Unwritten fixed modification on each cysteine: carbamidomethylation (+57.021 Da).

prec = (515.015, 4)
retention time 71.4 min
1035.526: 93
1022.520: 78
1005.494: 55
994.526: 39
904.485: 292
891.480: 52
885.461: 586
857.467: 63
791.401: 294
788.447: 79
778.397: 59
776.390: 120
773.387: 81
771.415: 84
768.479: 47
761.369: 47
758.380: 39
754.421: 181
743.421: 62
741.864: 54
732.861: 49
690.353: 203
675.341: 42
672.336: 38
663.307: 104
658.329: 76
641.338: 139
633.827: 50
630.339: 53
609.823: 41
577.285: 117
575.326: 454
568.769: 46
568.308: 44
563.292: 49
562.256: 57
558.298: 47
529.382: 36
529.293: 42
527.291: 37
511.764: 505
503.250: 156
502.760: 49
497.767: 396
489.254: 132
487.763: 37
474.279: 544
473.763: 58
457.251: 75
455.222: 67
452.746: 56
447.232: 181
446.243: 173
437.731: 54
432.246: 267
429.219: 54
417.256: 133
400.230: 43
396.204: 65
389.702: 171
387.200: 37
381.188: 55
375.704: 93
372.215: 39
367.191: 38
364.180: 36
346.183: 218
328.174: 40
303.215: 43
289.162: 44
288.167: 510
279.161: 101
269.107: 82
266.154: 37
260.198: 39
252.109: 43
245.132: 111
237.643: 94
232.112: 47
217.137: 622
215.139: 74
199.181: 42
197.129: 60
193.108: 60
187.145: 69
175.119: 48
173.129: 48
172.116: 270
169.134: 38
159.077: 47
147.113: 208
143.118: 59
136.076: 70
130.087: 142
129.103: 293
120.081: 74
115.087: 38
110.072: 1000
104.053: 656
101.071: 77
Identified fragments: y1 at 147.113, y2 at 303.215, y3 at 417.256, y4 at 474.279, y4++ at 237.643, y5 at 575.326, y5++ at 288.167, y6 at 690.353, y7 at 791.401, y7++ at 396.204, y8 at 904.485, y8++ at 452.746, y9 at 1035.526, b2 at 245.132, b4 at 529.293, b5 at 658.329, b6 at 771.415, b7 at 885.461, b8 at 1022.520, b8++ at 511.764, b9++ at 577.285, b10++ at 633.827, b12++ at 741.864, y1-H2O at 129.103, y1-NH3 at 130.087, y3-NH3 at 400.230, y4-NH3 at 457.251, y5-NH3 at 558.298, y5-H2O++ at 279.161, y6-H2O at 672.336, y7-H2O at 773.387, y7-H2O++ at 387.200, b8-NH3 at 1005.494, b8-H2O++ at 502.760, b8-NH3++ at 503.250, b9-NH3++ at 568.769, b11-H2O++ at 675.341, b12-H2O++ at 732.861, a2 at 217.137, a5 at 630.339, a6 at 743.421, a7 at 857.467, a8 at 994.526, int. TG at 159.077, int. LT-CO at 187.145, int. LT-H2O at 197.129, int. LT at 215.139, int. NH at 252.109, int. HM at 269.107, int. GNR at 328.174, int. TGNR at 429.219, int. LQRE at 527.291, imm Q at 101.071, imm M at 104.053, imm H at 110.072
Suggested sequence: MLQRELNHMLTDTGNRK (99%)
Modifications: none; Elemental formula: C84H145N29O27S2; Calculated monoisotopic mass: 2056.0306 Da; Matched intensity: 69%; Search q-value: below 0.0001; From protein: Protein S100-A16 (S100a16, Q9D708); Residues: 41-57; Precursor neutral mass: 2056.031 Da; Residues whose order the peaks leave open: M1-L2, Q3-R4

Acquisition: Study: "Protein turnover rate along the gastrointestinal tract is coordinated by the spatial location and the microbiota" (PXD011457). The sample was prepared from Mus musculus. Experimental condition: fraction: SAX fraction pH 11. Proteolysis was carried out with trypsin. Precursors were fragmented using HCD.